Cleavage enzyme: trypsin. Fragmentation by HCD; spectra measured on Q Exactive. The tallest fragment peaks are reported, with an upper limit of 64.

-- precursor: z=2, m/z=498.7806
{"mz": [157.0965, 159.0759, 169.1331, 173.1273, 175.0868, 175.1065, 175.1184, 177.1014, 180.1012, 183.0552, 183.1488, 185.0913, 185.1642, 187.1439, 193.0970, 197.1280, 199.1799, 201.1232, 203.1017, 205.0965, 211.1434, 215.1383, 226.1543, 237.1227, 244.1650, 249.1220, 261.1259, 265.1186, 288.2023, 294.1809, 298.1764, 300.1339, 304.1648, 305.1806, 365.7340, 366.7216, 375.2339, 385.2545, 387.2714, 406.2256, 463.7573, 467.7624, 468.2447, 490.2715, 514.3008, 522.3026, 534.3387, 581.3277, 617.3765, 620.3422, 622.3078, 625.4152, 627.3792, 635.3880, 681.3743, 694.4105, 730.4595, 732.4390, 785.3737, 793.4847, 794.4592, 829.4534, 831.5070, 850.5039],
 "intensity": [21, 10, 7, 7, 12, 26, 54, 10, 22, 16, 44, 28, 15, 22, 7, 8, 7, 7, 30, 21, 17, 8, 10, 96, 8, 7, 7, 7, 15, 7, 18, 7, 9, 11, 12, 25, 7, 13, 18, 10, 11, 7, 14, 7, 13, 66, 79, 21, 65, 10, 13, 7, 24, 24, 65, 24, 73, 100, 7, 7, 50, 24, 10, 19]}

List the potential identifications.
TTLM[Oxidation]FVIR [99%]

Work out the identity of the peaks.
175.11 = a2, 175.12 = y1, 185.09 = b2-H2O, 203.10 = b2, 288.20 = y2, 298.18 = b3-H2O, 387.27 = y3, 490.27 = precursor-NH3^2+, 534.34 = y4, 617.38 = y5-CH4SO, 681.37 = y5, 730.46 = y6-CH4SO, 794.46 = y6, 831.51 = y7-CH4SO
Likely interfering peptide: TYPIFTVR, charge 2, m/z 498.78; its peaks: 265.12 = b2, 375.23 = y3, 522.30 = y4, 635.39 = y5, 732.44 = y6